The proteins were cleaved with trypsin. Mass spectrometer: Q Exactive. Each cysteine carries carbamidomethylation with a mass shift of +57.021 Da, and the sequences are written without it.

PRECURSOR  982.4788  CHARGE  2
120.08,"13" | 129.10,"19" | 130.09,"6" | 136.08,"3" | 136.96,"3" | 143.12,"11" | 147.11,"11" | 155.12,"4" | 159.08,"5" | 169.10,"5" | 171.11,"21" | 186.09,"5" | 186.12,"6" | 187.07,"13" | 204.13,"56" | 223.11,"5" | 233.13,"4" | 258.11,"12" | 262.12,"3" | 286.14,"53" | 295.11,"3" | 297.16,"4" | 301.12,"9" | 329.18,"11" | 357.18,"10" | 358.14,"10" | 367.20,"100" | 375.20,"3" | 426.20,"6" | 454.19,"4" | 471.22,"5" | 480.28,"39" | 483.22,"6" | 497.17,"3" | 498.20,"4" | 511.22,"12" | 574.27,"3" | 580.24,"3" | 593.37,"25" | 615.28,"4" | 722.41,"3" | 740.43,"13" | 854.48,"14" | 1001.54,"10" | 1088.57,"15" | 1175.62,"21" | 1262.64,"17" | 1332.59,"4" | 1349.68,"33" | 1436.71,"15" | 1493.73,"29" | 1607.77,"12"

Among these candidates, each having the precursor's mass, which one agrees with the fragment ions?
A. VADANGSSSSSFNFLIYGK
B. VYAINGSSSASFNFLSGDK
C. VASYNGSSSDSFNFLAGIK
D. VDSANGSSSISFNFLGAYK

Answer: A

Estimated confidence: near certain
Ion assignments: 147.11 y(1) +K, 204.13 y(2) +G, 367.20 y(3) +Y, 480.28 y(4) +I, 593.37 y(5) +L, 740.43 y(6) +F, 854.48 y(7) +N, 1001.54 y(8) +F, 1088.57 y(9) +S, 1175.62 y(10) +S, 1262.64 y(11) +S, 1349.68 y(12) +S, 1436.71 y(13) +S, 1493.73 y(14) +G, 1607.77 y(15) +N, 171.11 b(2) +VA, 286.14 b(3) +D, 357.18 b(4) +A, 471.22 b(5) +N, 129.10 y(1)-H2O, 130.09 y(1)-NH3, 186.12 y(2)-H2O, 454.19 b(5)-NH3, 511.22 b(6)-NH3, 143.12 a(2), 329.18 a(4), 159.08 internal AD-CO, 186.09 internal AN, 187.07 internal AD, 258.11 internal ADA, 262.12 internal FN, 358.14 internal DANG, 375.20 internal NFL, 120.08 imm F, 136.08 imm Y